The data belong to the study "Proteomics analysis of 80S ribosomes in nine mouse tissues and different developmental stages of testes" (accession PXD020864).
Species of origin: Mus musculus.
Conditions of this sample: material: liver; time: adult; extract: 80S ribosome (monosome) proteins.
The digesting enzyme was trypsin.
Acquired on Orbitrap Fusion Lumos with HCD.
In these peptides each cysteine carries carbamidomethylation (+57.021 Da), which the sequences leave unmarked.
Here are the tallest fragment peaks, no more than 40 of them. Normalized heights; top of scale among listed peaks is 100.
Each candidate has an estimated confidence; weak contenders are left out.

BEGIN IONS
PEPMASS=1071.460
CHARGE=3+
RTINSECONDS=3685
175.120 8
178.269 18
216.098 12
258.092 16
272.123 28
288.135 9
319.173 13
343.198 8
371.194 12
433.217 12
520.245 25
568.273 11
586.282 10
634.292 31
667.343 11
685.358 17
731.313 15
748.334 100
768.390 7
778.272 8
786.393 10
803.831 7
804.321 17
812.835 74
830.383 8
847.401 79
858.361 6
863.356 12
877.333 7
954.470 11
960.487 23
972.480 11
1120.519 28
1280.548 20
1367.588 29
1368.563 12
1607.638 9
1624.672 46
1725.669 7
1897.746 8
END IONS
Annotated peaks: y1 at 175.120 | internal SQ at 216.098 | internal PC at 258.092 | b3 at 272.123 | internal TW at 288.135 | y3 at 319.173 | a4 at 343.198 | b4 at 371.194 | y4 at 433.217 | y5 at 520.245 | b6-H2O at 568.273 | b6 at 586.282 | y6 at 634.292 | b7-H2O at 667.343 | b7 at 685.358 | y7-NH3 at 731.313 | y7 at 748.334 | b8-H2O at 768.390 | internal PCSCCI at 778.272 | b8 at 786.393 | y14-H2O++ at 803.831 | y14-NH3++ at 804.321 | y14++ at 812.835 | y8-NH3 at 830.383 | y8 at 847.401 | y15++ at 863.356 | b9-H2O at 954.470 | y9 at 960.487 | b9 at 972.480 | y10 at 1120.519 | y11 at 1280.548 | y12 at 1367.588 | y14-NH3 at 1607.638 | y14 at 1624.672 | y17 at 1897.746
Possible sequences:
- GVDVSQVTWQSQGDTPCSCCIVNNSNGSR, probability 99%
Chemical formula: C127H202N42O50S3
Share of listed intensity explained: 94%
Cleavages seen: 20 of 28
Protein: Ketohexokinase (Khk, P97328)
Position in protein: 80-108
Taxon: Mus musculus
Observed mass: 3211.358 Da